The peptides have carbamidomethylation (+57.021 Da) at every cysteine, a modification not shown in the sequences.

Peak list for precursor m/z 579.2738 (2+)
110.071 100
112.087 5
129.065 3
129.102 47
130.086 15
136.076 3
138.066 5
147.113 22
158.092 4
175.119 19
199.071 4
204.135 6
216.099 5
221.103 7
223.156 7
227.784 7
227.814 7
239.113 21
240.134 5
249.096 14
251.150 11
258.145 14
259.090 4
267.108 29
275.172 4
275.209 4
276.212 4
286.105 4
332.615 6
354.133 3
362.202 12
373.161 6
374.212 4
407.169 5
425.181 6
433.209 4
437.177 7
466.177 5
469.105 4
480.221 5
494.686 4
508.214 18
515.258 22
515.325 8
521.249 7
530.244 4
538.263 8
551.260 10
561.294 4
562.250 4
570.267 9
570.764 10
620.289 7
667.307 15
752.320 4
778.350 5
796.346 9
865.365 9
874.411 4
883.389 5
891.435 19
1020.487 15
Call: HEGTIEESQK (0.99)
Chemical formula: C47H76N14O20 | Theoretical neutral mass: 1156.5360 Da | Intensity explained: 64% | Cleavages seen: 8 of 9 | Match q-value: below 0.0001 | Order not fixed by the main ion series: G3-T4
Assignments: H immonium at 110.071, y1-H2O at 129.102, y1-NH3 at 130.086, y1 at 147.113, int(SQ) at 216.099, a2 at 239.113, b2-H2O at 249.096, y2-NH3 at 258.145, int(EE) at 259.090, b2 at 267.108, y2 at 275.172, y3 at 362.202, b4-H2O at 407.169, b4 at 425.181, b5 at 538.263, precursor-H2O++ at 570.267, precursor-NH3++ at 570.764, y5 at 620.289, b6 at 667.307, b7-H2O at 778.350, b7 at 796.346, b8-H2O at 865.365, y8-NH3 at 874.411, b8 at 883.389, y8 at 891.435, y9 at 1020.487

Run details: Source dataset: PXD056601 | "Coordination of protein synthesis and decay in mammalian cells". The sample originates from Mus musculus. FASP digestion (TCEP reduction, iodoacetamide alkylation, trypsin/LysC), C18 StageTip desalting; nanoLC on 50 cm C18 column, 150 min gradient, Orbitrap Exploris 480, data-dependent HCD acquisition, label-free quantification. The enzyme used for digestion was trypsin. These are HCD spectra acquired on Orbitrap Exploris 480.